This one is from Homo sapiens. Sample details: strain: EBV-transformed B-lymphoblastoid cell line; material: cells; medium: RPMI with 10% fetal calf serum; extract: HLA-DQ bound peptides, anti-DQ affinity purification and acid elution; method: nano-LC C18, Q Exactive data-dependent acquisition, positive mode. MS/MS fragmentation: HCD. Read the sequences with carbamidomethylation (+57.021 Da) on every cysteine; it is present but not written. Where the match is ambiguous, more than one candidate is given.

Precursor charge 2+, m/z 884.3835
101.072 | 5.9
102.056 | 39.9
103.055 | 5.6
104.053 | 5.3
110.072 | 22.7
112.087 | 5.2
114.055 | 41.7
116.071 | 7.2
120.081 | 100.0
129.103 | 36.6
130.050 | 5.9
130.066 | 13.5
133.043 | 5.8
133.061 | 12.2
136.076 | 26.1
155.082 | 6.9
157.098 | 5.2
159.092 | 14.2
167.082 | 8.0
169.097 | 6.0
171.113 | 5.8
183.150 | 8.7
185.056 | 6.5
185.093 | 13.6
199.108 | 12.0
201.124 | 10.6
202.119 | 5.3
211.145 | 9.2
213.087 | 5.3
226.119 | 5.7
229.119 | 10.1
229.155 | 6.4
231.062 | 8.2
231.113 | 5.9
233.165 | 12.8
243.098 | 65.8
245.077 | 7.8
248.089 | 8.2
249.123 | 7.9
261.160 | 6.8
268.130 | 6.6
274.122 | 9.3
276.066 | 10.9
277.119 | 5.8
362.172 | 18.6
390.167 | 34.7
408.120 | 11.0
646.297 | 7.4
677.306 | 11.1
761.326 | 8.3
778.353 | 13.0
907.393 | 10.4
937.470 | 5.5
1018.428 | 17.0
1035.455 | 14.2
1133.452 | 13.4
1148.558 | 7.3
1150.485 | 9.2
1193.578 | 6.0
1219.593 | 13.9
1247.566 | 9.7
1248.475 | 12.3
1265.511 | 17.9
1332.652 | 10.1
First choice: [Acetyl]-AEFLDDQETRLCDN (prob. 0.99)
Theoretical neutral mass: 1766.7417 Da | Error: +6.1 ppm | Explained intensity: 65% | Backbone bonds with an ion: 13 of 13 | Protein match: TRAF-type zinc finger domain-containing protein 1 (TRAFD1, O14545) | Residues: 2-15 | Organism: Homo sapiens
Peaks accounted for: 133.061 (y1), 248.089 (y2), 408.120 (y3), 677.306 (y5), 778.353 (y6), 907.393 (y7), 1035.455 (y8), 1150.485 (y9), 1265.511 (y10), 114.055 (b1), 243.098 (b2), 390.167 (b3), 1247.566 (b10), 231.062 (y2-NH3), 761.326 (y6-NH3), 1018.428 (y8-NH3), 1133.452 (y9-NH3), 1248.475 (y10-NH3), 362.172 (a3), 201.124 (int. LD-CO), 229.119 (int. LD), 233.165 (int. FL-CO), 249.123 (int. EF-CO), 261.160 (int. FL), 274.122 (int. LC), 276.066 (int. CD), 277.119 (int. EF), 101.072 (Imm-Q), 102.056 (Imm-E), 112.087 (Imm-R-NH3), 120.081 (Imm-F), 133.043 (Imm-C(cam))